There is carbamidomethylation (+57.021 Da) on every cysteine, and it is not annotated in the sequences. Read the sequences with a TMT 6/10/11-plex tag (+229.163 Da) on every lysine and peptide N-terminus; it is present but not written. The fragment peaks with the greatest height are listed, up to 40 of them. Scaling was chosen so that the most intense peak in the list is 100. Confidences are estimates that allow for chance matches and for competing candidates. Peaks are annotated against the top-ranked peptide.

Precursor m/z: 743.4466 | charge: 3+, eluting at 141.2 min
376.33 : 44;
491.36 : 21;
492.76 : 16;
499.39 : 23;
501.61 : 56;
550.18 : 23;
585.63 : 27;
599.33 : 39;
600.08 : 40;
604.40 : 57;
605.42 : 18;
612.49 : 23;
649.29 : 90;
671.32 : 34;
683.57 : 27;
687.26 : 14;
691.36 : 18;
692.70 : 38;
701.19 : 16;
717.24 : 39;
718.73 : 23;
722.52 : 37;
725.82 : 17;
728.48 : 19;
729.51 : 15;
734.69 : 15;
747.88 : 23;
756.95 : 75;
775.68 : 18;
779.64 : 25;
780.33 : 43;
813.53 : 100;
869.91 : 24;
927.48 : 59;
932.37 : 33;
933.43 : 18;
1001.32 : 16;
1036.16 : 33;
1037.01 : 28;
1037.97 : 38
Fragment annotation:
- 376.33: y1
- 491.36: y2
- 604.40: y3
- 717.24: y4
- 932.37: y6
- 1001.32: b5
- 501.61: b5++
- 599.33: b7++
- 649.29: b8++
- 692.70: b9++
- 869.91: b12++
- 927.48: b13++
- 683.57: b9-H2O++
- 605.42: y3 isotope
- 933.43: y6 isotope
Suggested sequence: MKGPEPVVSQIIDK
ID confidence: 99%
Competing matches: none
Elemental formula: C92[13C]12H177N20[15N]3O27S | Theoretical neutral mass: 2227.3219 Da | Precursor error: -1.7 ppm | Explained intensity: 44% | Backbone bonds with an ion: 8 of 13 | From protein: Glypican-3 (GPC3, P51654) | Location: 452-465 | Protein's organism: Homo sapiens | Observed mass: 2227.318 Da | Order taken from the database: M1-E5, P6-V7

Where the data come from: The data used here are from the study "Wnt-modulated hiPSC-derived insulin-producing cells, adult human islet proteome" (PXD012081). This one is from Homo sapiens. The sample: run type: fraction series; material: hiPSC-derived pancreatic endocrine cells and adult pancreatic islets (mixed in TMT pool); extract: basic pH reversed-phase peptide fraction. The sample was digested using trypsin. Data were collected with CID fragmentation on Orbitrap Fusion. Fragment m/z values are accurate only to about 0.5.